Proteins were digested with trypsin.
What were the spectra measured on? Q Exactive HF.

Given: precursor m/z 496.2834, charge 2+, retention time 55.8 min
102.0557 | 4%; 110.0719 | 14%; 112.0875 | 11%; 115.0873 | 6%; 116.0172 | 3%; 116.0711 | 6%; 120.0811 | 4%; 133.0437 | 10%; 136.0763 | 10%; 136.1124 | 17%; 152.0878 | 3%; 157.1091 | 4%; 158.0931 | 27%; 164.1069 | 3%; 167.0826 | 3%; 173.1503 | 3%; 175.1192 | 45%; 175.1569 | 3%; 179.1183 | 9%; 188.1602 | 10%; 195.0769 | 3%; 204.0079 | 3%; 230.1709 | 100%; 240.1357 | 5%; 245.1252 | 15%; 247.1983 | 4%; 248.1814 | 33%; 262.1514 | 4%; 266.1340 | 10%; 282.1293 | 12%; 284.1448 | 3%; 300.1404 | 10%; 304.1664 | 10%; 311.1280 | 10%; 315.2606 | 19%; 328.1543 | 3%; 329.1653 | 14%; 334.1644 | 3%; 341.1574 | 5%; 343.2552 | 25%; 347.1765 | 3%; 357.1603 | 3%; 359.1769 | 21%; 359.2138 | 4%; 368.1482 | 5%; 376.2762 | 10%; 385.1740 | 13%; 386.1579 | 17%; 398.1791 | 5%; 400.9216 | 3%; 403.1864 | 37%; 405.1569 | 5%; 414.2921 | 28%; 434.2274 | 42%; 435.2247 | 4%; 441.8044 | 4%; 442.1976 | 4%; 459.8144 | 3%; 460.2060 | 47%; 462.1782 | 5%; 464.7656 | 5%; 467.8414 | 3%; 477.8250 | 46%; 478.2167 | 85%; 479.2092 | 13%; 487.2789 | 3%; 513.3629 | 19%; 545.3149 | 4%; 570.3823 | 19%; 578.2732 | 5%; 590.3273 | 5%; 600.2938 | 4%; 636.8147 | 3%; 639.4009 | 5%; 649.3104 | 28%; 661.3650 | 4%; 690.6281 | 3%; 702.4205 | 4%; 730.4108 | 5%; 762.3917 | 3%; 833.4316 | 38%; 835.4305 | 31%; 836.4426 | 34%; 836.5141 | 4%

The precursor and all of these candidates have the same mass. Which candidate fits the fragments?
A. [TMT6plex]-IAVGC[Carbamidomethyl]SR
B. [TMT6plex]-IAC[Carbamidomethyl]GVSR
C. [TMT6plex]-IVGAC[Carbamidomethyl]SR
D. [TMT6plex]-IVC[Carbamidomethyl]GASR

A, peptide [TMT6plex]-IAVGC[Carbamidomethyl]SR. A count of matched b and y ions gives 10 for A, 7 for B, 6 for C and 5 for D.

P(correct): 0.99
Matched peaks:
mz,ion
112.09,immonium R-NH3
133.04,immonium C(cam)
157.11,y1-H2O
158.09,y1-NH3
175.12,y1
230.17,intact tag
245.13,y2-NH3
262.15,y2
315.26,a1
343.26,b1
405.16,y3-NH3
414.29,b2
462.18,y4-NH3
479.21,y4
487.28,prec-H2O++
513.36,b3
570.38,b4
578.27,y5
649.31,y6
702.42,a5
730.41,b5